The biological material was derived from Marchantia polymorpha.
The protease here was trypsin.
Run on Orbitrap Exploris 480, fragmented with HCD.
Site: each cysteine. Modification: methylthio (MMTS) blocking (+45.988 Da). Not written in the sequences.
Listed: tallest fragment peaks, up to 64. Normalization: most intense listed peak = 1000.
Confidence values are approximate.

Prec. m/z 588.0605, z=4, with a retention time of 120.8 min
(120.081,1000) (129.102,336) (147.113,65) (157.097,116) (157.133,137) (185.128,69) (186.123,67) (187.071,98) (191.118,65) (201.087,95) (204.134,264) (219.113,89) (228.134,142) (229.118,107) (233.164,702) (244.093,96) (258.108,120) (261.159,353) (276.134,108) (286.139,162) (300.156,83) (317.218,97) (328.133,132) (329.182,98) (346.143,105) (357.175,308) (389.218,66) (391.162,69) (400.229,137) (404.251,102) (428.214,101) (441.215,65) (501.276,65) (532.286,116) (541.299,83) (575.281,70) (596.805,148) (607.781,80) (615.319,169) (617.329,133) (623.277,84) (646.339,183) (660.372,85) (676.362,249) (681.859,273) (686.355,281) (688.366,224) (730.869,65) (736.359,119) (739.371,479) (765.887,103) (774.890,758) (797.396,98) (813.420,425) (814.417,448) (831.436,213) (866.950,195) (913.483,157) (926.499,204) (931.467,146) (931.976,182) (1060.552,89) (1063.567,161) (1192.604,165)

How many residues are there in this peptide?
23 residues in total.

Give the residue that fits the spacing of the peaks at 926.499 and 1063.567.
The gap equals 137.068 and corresponds to histidine (H), which has a residue mass of 137.059.

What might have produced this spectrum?
#1 LFAGVEAIADAVEHLHSGQSLGK [99%]

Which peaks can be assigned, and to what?
147.113 -> y1 | 204.134 -> y2 | 317.218 -> y3 | 404.251 -> y4 | 676.362 -> y7 | 813.420 -> y8 | 926.499 -> y9 | 1063.567 -> y10 | 532.286 -> y10^2 | 1192.604 -> y11 | 596.805 -> y11^2 | 646.339 -> y12^2 | 681.859 -> y13^2 | 739.371 -> y14^2 | 774.890 -> y15^2 | 831.436 -> y16^2 | 866.950 -> y17^2 | 931.467 -> y18^2 | 261.159 -> b2 | 389.218 -> b4 | 617.329 -> b6 | 688.366 -> b7 | 129.102 -> y1-H2O | 186.123 -> y2-H2O | 765.887 -> y15-H2O^2 | 233.164 -> a2 | 660.372 -> a7 | 157.097 -> internal-GV | 157.133 -> internal-AI-CO | 185.128 -> internal-AI | 187.071 -> internal-AD | 191.118 -> internal-FA-CO | 201.087 -> internal-EA | 219.113 -> internal-FA | 228.134 -> internal-AGV | 229.118 -> internal-VE | 258.108 -> internal-ADA | 276.134 -> internal-FAG | 286.139 -> internal-GVE | 300.156 -> internal-VEA | 329.182 -> internal-QSL | 357.175 -> internal-AGVE | 120.081 -> immonium F | 814.417 -> y8 iso1 | 931.976 -> y18^2 iso1

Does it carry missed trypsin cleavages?
It has none.

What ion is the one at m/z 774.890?
m/z 774.890: y15^2, the last 15 residues (ADAVEHLHSGQSLGK), charge 2+.

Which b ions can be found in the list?
b2, b4, b6 and b7.